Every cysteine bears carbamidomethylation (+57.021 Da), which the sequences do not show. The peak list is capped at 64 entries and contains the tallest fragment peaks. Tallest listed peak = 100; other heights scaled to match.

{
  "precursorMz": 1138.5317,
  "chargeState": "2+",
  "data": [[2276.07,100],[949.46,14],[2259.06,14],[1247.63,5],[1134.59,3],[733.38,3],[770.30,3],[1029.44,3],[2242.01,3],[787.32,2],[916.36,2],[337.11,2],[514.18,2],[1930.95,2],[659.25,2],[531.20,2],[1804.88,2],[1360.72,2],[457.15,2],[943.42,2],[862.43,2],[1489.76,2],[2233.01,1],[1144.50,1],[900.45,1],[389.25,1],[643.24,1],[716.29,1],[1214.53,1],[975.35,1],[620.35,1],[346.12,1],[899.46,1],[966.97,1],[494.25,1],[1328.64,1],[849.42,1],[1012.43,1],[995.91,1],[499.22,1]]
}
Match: GCQQGQGAEINAISENTETLR (prob. 0.99)
Modified residues: only the fixed ones
Chemical formula: C90H150N30O37S
Calculated monoisotopic mass: 2275.0499 Da
Mass error: -0.5 ppm
Bond coverage: 12 of 20
Order not fixed by the main ion series: G1-Q3, Q4-G5, N11-A12, N16-E18, T19-R21
Ions assigned:
346.12 → b3
389.25 → y3
457.15 → b4-NH3
514.18 → b5-NH3
531.20 → b5
659.25 → b6
716.29 → b7
733.38 → y6
770.30 → b8-NH3
787.32 → b8
862.43 → y7
916.36 → b9
949.46 → y8
1012.43 → b10-NH3
1029.44 → b10
1214.53 → b12
1247.63 → y11
1360.72 → y12
1489.76 → y13
1930.95 → y18
2276.07 → precursor

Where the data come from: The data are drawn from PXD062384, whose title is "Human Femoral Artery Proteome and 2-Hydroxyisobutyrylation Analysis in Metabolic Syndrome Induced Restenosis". The material is from Homo sapiens. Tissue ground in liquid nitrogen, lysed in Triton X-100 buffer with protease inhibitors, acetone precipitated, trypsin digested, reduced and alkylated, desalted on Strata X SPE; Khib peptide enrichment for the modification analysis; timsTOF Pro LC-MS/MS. Digestion enzyme: trypsin. Analysis was carried out on timsTOF Pro. Note that fragments of known charge are reported as if singly charged.